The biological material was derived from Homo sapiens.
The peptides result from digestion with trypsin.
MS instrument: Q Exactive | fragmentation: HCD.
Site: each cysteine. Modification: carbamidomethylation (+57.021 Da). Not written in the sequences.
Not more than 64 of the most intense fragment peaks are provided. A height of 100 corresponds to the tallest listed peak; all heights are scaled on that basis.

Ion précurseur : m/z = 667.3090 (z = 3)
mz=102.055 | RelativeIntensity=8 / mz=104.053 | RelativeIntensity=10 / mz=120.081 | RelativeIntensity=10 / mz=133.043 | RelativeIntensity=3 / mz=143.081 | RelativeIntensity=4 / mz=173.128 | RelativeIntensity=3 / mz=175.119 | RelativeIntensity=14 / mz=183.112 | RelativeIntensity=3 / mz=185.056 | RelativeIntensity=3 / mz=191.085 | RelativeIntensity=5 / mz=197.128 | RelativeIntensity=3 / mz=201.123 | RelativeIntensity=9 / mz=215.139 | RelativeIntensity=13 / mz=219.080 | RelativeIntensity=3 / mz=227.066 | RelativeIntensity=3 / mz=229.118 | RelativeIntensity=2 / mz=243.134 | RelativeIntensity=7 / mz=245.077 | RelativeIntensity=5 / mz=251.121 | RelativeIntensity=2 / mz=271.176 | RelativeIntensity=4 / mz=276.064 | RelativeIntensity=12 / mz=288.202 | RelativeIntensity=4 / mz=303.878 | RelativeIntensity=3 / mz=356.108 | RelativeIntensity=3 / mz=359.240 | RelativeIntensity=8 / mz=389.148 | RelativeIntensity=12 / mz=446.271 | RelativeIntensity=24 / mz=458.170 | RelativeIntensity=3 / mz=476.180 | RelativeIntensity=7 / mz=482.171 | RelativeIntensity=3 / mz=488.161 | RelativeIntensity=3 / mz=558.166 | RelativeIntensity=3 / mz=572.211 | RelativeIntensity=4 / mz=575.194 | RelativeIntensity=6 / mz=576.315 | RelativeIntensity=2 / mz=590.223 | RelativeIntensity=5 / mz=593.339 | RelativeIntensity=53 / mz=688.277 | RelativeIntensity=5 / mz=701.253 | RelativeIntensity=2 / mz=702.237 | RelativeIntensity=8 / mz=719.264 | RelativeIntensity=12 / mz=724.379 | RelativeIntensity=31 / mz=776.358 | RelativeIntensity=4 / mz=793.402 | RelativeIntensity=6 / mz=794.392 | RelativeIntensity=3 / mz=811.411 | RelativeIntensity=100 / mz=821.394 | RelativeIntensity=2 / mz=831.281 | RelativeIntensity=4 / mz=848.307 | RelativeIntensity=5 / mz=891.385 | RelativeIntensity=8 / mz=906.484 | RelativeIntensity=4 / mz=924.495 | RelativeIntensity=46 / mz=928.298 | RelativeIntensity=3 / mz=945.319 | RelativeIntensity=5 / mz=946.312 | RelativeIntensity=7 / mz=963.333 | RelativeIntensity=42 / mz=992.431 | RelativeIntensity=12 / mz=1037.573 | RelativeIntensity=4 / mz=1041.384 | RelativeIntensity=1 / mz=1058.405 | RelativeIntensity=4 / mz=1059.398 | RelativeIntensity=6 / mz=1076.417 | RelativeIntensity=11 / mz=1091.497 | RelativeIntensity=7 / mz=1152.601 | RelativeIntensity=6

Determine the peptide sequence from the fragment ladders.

Precursor m/z 667.3090 at 3+ works out to 1998.905 Da neutral mass.

y series from the C-terminal end, starting value H2O + H+ (19.018):
y1 175.119: +156.101 = R
y2 288.202: +113.083 = L/I
y3 359.240: +71.038 = A
y4 446.271: +87.031 = S
y5 593.339: +147.068 = F
y6 724.379: +131.040 = M
y7 811.411: +87.032 = S
y8 924.495: +113.084 = L/I
y9 1037.573: +113.078 = L/I
y10 1152.601: +115.028 = D
End of the y ladder to MH+: 847.31 = a gap, left open

With a proton (1.007) as the starting point, the b ladder from the N-terminus reads:
b2 276.064: +275.057 = a gap that fits C(+57.02) + D (order open)
b3 389.148: +113.084 = L/I
b4 476.180: +87.032 = S
b5 590.223: +114.043 = N
b6 719.264: +129.041 = E
b7 848.307: +129.043 = E
b8 963.333: +115.026 = D
b9 1076.417: +113.084 = L/I

Together the steps give [275.057 Da]LSNEEDLLSMFSALR, with each open stretch written as its mass. L stands for leucine or isoleucine, which have the same mass.

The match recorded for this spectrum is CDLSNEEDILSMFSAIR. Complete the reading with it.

275.057 = C(cam)D (calculated 275.058)
Peptide mass: 1998.903 Da (calculated).

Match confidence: very high, 99%
Labelled peaks: 175.119 (y1); 288.202 (y2); 359.240 (y3); 446.271 (y4); 593.339 (y5); 724.379 (y6); 811.411 (y7); 924.495 (y8); 1037.573 (y9); 1152.601 (y10); 276.064 (b2); 389.148 (b3); 476.180 (b4); 590.223 (b5); 719.264 (b6); 848.307 (b7); 963.333 (b8); 1076.417 (b9); 271.176 (y2-NH3); 576.315 (y5-NH3); 793.402 (y7-H2O); 794.392 (y7-NH3); 906.484 (y8-H2O); 458.170 (b4-H2O); 572.211 (b5-H2O); 701.253 (b6-H2O); 702.237 (b6-NH3); 831.281 (b7-NH3); 945.319 (b8-H2O); 946.312 (b8-NH3); 1058.405 (b9-H2O); 1059.398 (b9-NH3); 133.043 (a1); 173.128 (LS-CO internal); 183.112 (LS-H2O internal); 191.085 (SM-CO internal); 201.123 (LS internal); 219.080 (SM internal); 227.066 (ED-H2O internal); 229.118 (DL internal); 245.077 (ED internal); 488.161 (NEED internal); 102.055 (Imm-E); 104.053 (Imm-M); 120.081 (Imm-F)